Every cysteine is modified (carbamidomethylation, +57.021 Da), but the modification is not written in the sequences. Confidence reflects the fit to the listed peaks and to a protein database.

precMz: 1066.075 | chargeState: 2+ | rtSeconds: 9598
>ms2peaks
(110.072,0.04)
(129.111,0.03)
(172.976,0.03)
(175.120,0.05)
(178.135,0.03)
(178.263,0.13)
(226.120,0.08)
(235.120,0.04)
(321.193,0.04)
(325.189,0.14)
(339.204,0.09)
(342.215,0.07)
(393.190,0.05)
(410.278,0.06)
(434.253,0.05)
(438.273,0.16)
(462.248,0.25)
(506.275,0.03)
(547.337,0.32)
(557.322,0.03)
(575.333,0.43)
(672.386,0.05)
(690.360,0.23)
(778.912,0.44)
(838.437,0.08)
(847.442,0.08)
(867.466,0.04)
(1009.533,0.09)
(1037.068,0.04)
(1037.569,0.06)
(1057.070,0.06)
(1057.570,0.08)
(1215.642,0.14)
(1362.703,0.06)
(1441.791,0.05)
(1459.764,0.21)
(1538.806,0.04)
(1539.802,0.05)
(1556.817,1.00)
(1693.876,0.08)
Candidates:
1. IPQVHPPFPTVIDVETWR (prob. 0.99)
Theoretical neutral mass: 2130.1262 Da
Share of listed intensity explained: 89%
Backbone bonds with an ion: 10 of 17
Source protein: Universal stress UspA protein (RHE_PD00016, Q8KKU4)
Location: 44-61
Taxon: Rhizobium etli
Precursor neutral mass: 2130.135 Da
Fragment matches: [(1556.817, "y13"), (778.912, "y13^2+"), (575.333, "b5"), (547.337, "a5"), (462.248, "y3"), (690.360, "y5"), (1459.764, "y12"), (438.273, "b4"), (1215.642, "y10"), (325.189, "internal PQV"), (1009.533, "y17^2+"), (339.204, "b3"), (838.437, "y14-18^2+"), (1057.570, "prec-17^2+"), (847.442, "y14^2+"), (226.120, "internal PQ"), (1693.876, "y14"), (410.278, "a4"), (1362.703, "y11"), (1057.070, "prec-18^2+"), (1539.802, "y13-17"), (175.120, "y1"), (1441.791, "b13"), (672.386, "b6"), (321.193, "b3-18"), (235.120, "internal HP"), (110.072, "immonium H"), (1538.806, "y13-18"), (557.322, "b5-18")]

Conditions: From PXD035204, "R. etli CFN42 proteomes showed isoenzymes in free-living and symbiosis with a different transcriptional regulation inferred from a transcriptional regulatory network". Sample from Rhizobium etli CFN 42. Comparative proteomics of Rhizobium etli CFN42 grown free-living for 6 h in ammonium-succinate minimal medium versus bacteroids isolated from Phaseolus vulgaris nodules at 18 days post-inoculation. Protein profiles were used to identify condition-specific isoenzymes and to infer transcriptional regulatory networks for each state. Peptides were produced with trypsin as the protease. Spectra were acquired by HCD fragmentation; the instrument was LTQ.